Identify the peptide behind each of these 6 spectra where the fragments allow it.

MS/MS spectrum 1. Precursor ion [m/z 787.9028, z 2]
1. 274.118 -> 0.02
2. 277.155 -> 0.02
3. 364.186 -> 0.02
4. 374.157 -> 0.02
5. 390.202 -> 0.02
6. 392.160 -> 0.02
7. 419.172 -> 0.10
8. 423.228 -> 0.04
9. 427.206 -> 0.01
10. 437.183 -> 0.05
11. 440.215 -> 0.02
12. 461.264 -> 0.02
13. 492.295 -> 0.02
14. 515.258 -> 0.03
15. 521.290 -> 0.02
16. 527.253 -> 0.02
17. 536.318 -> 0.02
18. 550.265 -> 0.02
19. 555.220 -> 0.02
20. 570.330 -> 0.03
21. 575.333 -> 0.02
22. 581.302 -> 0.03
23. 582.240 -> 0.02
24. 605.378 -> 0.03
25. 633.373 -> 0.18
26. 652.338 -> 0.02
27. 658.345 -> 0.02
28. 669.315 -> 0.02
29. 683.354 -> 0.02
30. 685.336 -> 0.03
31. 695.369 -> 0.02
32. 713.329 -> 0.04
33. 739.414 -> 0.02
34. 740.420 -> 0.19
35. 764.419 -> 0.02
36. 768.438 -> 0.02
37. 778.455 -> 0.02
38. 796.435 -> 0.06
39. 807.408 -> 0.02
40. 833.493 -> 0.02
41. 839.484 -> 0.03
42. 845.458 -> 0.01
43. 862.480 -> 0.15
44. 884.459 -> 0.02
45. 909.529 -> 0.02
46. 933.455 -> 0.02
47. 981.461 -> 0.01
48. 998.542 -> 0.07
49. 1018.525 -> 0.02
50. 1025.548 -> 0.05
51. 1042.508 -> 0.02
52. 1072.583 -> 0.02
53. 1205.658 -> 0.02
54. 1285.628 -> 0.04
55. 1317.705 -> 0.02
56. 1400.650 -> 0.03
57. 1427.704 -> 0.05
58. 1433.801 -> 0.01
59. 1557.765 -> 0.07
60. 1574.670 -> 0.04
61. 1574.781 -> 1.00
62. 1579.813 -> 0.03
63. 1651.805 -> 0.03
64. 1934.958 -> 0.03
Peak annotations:
m/z 581.302: y_5
m/z 652.338: y_6 +A
m/z 862.480: y_8 +PL
m/z 1025.548: y_9 +Y
m/z 274.118: b_2 +WS
m/z 437.183: b_3 +Y
m/z 550.265: b_4 +L
m/z 713.329: b_5 +Y
m/z 845.458: y_8-17
m/z 423.228: y_8-17(2+)
m/z 419.172: b_3-18
m/z 685.336: a_5
Interpretation: WSYLYPLATHIPN
Match confidence: 0.99
Calculated monoisotopic mass: 1573.7929 Da
Cleavages seen: 6 of 12
Source protein: Sushi domain-containing protein 2 (SUSD2, Q9UGT4)
Protein positions: 214-226
Protein's organism: Homo sapiens

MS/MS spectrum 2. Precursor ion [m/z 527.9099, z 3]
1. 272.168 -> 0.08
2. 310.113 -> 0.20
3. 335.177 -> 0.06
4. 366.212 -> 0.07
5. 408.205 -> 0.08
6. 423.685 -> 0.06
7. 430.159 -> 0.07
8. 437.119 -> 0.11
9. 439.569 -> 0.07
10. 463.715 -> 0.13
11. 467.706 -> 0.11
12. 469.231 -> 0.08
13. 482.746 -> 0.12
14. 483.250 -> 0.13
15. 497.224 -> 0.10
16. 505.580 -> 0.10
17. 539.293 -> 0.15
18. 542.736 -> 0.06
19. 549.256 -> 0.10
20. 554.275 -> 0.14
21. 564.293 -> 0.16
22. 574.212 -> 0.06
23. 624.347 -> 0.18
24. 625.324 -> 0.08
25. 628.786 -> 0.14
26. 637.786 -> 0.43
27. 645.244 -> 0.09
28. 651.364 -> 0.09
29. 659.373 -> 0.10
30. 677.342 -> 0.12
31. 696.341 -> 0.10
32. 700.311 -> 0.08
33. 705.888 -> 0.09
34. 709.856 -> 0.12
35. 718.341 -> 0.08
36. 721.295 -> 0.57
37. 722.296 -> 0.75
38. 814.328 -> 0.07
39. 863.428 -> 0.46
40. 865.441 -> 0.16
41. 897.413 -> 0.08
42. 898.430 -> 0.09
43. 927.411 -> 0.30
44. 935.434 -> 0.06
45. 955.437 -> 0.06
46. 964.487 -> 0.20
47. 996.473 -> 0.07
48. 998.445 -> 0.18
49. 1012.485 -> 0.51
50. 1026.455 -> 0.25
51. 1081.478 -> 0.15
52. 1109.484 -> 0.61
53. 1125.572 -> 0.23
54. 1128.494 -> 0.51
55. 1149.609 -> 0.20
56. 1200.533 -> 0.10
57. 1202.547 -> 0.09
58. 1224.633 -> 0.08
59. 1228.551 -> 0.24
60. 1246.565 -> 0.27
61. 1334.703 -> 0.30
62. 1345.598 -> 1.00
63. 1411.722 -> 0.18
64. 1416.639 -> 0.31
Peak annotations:
m/z 549.256: b_4
m/z 721.295: b_6 +GD
m/z 1026.455: b_9 +PHA
m/z 637.786: b_11(2+) +TF
m/z 1345.598: b_12 +A
m/z 1416.639: b_13 +A
m/z 1109.484: b_10-18
m/z 628.786: b_11-18(2+)
m/z 554.275: int. PHATF
Interpretation: YTFHGDPHATFAAF
Match confidence: 0.45
Alternative assignments: anything else (0.55)

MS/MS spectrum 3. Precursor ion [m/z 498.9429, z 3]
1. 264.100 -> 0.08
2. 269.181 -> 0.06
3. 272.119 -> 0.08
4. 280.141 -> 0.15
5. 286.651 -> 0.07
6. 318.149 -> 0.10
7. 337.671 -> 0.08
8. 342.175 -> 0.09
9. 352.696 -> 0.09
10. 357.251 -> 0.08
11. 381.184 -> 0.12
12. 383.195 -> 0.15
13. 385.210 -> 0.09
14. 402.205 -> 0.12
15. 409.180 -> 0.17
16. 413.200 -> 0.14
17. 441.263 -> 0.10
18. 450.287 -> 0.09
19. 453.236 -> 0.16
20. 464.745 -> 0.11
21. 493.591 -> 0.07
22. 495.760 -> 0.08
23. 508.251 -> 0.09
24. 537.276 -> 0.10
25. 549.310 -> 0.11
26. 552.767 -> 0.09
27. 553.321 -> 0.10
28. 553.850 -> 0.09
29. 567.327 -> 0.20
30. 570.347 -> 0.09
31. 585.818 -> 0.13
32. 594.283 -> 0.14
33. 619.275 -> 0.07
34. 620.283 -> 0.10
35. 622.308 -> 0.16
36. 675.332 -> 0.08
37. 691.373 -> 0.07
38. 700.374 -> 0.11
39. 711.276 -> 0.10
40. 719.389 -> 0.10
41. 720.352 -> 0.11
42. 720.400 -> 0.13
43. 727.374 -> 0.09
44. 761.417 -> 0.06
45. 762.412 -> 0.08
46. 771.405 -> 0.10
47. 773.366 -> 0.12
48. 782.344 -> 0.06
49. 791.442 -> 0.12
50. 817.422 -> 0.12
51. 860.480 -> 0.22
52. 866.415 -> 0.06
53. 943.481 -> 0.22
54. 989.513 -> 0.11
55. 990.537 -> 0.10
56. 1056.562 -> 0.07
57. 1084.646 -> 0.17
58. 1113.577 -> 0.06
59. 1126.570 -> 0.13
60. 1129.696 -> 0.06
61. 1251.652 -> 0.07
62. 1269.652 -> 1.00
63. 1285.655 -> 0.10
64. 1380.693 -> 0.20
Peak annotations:
m/z 567.327: y_6
m/z 352.696: y_7(2+) +H
m/z 761.417: y_8 +G
m/z 860.480: y_9 +V
m/z 989.513: y_10 +E
m/z 1126.570: y_11 +H
m/z 691.373: y_14(2+) +IAA
m/z 791.442: b_8
m/z 464.745: b_9(2+) +H
Interpretation: IIAAHEVGHALGLGH
Match confidence: 0.90
Calculated monoisotopic mass: 1493.8103 Da
Cleavages seen: 7 of 14
Source protein: Matrix metalloproteinase-19 (MMP19, Q99542)
Protein positions: 208-222
Protein's organism: Homo sapiens

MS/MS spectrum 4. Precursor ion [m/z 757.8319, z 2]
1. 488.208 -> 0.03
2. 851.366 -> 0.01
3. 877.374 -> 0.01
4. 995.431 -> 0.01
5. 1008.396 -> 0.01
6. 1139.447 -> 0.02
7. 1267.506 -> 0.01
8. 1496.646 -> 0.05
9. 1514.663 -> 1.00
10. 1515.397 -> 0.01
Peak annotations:
m/z 488.208: b_4
m/z 877.374: b_9
m/z 1008.396: b_10 +M
m/z 1139.447: b_11 +M
m/z 1267.506: b_12 +Q
m/z 1514.663: precursor
Interpretation: RSEN[Deamidated]GSGSTMMQTK
Match confidence: 0.85
Alternative assignments: anything else (0.15)
Calculated monoisotopic mass: 1513.6501 Da
Cleavages seen: 5 of 13
Source protein: Smoothelin (SMTN, P53814)
Protein positions: 694-707
Protein's organism: Homo sapiens

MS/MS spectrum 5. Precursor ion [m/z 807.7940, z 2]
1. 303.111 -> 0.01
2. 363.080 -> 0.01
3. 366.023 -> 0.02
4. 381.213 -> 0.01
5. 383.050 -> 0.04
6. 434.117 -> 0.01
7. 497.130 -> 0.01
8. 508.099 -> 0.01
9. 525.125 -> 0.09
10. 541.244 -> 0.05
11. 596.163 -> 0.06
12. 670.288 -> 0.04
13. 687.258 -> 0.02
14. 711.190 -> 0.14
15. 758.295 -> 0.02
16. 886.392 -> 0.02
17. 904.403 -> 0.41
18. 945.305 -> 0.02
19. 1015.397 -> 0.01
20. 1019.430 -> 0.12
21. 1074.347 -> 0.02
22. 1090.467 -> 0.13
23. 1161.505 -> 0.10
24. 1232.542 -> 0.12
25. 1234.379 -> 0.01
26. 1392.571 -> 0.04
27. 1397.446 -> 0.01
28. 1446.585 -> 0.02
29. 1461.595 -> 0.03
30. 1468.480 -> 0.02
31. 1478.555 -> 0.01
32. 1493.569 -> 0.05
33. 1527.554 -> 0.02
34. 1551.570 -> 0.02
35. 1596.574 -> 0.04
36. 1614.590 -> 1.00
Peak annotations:
m/z 381.213: y_3 +YAK
m/z 541.244: y_4 +C[Carbamidomethyl]
m/z 670.288: y_5 +E
m/z 904.403: y_7 +PH
m/z 1019.430: y_8 +D
m/z 1090.467: y_9 +A
m/z 1161.505: y_10 +A
m/z 1232.542: y_11 +A
m/z 1392.571: y_12 +C[Carbamidomethyl]
m/z 383.050: b_2 +C[Cysteinyl]C[Carbamidomethyl]
m/z 525.125: b_4 +AA
m/z 596.163: b_5 +A
m/z 711.190: b_6 +D
m/z 945.305: b_8 +PH
m/z 1074.347: b_9 +E
m/z 1234.379: b_10 +C[Carbamidomethyl]
m/z 1397.446: b_11 +Y
m/z 1468.480: b_12 +A
m/z 886.392: y_7-18
m/z 497.130: a_4
m/z 1614.590: precursor
m/z 303.111: int. C[Carbamidomethyl]AA
m/z 687.258: int. PHEC[Carbamidomethyl]Y
m/z 758.295: int. PHEC[Carbamidomethyl]YA
Interpretation: C[Cysteinyl]C[Carbamidomethyl]AAADPHEC[Carbamidomethyl]YAK
Match confidence: 0.90
Calculated monoisotopic mass: 1613.5731 Da
Cleavages seen: 11 of 12
Source protein: Albumin (ALB, P02768)
Protein positions: 384-396
Protein's organism: Homo sapiens

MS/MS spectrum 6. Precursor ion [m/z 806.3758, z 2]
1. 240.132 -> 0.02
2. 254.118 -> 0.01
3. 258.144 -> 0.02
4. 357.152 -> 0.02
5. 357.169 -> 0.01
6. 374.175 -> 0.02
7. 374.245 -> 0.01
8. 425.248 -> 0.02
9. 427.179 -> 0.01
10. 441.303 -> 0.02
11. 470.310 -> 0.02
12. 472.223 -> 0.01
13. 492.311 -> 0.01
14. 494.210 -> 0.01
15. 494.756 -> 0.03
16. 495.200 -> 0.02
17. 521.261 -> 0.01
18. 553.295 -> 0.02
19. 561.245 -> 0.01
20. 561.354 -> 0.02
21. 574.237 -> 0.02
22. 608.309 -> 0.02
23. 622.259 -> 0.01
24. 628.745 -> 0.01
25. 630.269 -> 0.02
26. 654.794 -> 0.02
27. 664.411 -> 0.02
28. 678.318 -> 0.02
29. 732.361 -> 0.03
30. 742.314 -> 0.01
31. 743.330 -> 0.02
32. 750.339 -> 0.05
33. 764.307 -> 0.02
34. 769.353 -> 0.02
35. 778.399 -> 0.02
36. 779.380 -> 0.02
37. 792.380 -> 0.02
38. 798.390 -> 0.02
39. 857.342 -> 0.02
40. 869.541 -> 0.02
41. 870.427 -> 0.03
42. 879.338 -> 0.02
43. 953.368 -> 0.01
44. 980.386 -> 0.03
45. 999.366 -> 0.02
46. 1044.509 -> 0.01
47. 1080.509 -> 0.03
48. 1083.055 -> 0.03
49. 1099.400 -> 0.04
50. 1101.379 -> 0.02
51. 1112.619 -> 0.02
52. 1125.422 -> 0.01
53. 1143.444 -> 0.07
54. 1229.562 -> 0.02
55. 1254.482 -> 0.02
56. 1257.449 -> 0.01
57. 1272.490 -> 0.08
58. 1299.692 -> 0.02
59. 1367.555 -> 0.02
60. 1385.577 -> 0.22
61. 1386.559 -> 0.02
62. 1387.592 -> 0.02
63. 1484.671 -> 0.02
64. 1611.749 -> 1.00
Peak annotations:
m/z 879.338: y_7
m/z 980.386: y_8 +T
m/z 1143.444: y_9 +Y
m/z 1272.490: y_10 +E
m/z 1385.577: y_11 +L
m/z 870.427: b_7
m/z 258.144: y_2-18
m/z 1254.482: y_10-18
m/z 1367.555: y_11-18
m/z 1611.749: precursor
Interpretation: LLLEYTDSSYEEK + a sodium ion in place of a proton (+21.982 Da) (site open)
Match confidence: 0.90

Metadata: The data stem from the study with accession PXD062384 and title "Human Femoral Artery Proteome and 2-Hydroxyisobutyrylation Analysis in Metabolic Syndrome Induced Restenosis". The biological source of the sample is Homo sapiens. The enzyme used for digestion was trypsin. Data acquired on timsTOF Pro. Note that fragments of known charge are reported as if singly charged.